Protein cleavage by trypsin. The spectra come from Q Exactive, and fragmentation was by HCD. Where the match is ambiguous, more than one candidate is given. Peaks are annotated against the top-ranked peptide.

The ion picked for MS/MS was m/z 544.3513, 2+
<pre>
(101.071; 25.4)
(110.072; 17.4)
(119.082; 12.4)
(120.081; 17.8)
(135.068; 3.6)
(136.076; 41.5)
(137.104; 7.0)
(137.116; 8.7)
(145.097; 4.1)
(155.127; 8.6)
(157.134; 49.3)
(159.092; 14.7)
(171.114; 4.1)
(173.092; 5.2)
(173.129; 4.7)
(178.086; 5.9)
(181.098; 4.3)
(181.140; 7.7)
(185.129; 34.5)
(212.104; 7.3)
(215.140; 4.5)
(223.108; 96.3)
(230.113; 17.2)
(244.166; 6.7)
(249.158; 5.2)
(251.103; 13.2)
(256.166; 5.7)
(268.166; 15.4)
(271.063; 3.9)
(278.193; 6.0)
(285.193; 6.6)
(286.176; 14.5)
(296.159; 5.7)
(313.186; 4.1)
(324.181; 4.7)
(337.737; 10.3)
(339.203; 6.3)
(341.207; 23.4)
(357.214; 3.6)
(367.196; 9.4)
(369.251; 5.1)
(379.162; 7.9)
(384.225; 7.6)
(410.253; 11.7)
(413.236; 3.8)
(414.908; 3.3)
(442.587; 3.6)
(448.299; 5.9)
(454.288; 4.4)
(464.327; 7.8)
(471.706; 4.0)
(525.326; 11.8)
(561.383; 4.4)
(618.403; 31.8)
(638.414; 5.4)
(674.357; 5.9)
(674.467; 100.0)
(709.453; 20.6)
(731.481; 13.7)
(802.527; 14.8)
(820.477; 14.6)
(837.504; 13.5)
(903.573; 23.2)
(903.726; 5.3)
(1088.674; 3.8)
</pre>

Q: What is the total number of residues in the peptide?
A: Number of residues: 11.

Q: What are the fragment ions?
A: 181.140 [y1], 278.193 [y2], 448.299 [y4], 561.383 [y5], 618.403 [y6], 802.527 [y8], 903.573 [y9], 185.129 [b2], 286.176 [b3], 357.214 [b4], 268.166 [b3-H2O], 339.203 [b4-H2O], 157.134 [a2]

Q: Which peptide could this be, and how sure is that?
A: ALTALGLAVPR[+6.0201] (very high)

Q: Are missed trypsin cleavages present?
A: There are none.

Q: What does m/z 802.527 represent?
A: The peak at m/z 802.527 is assigned to y8, which represents the last 8 residues (ALGLAVPR), charge 1+.

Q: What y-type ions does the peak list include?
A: y1, y2, y4, y5, y6, y8 and y9.

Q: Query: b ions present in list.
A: b2, b3 and b4.